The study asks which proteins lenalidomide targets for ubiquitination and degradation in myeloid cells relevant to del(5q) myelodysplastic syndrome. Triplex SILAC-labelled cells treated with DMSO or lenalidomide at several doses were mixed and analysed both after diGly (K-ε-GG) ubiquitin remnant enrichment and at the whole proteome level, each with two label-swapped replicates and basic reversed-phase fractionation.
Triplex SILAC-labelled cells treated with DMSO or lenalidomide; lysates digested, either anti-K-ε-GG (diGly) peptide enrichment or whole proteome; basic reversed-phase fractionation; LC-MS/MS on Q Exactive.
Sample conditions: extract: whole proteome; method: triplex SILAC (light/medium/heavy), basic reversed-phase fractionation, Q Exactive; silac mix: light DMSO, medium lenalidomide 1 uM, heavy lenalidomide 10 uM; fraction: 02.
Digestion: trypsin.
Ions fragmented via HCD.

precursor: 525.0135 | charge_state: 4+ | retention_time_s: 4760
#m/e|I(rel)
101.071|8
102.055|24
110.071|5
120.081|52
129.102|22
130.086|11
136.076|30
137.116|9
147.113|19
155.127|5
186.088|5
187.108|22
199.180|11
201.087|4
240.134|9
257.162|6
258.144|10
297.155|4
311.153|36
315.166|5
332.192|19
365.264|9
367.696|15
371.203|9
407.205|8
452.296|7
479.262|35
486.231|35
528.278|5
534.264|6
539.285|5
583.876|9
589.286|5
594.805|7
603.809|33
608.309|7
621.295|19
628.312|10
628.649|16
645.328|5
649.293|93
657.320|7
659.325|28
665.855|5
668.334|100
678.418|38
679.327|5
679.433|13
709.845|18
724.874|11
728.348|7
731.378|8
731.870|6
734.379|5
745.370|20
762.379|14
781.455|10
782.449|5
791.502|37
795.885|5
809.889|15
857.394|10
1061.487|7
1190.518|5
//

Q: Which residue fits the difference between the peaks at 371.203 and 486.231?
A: The difference is 115.028, which corresponds to aspartate (D), residue mass 115.027.

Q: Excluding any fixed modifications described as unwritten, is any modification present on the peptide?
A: Nope.

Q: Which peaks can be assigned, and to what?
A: 101.071 imm. Q, 102.055 imm. E, 120.081 imm. F, 129.102 y1-H2O, 130.086 y1-NH3, 136.076 imm. Y, 147.113 y1, 186.088 int(GQ), 187.108 a2, 201.087 int(EA), 240.134 y4++, 257.162 y2-H2O, 258.144 y2-NH3, 315.166 y3-NH3, 332.192 y3, 371.203 b3, 479.262 y4, 486.231 b4, 528.278 int(LEER), 534.264 int(VRDY), 539.285 y9++, 589.286 b14+++, 594.805 y10-H2O++, 603.809 y10++, 608.309 y5, 621.295 a5, 628.312 y15+++, 628.649 y15+++ iso1, 645.328 b10++, 649.293 b5, 659.325 y11-H2O++, 668.334 y11++, 709.845 b11++, 724.874 y12++, 734.379 a6, 745.370 b12++, 762.379 b6, 809.889 b13++

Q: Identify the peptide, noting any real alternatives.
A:
#1 DVRDYLEERLEAEFGQK (prob. 0.99)

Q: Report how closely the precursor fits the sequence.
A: Calculated m/z 525.0116 implies an error of +3.5 ppm.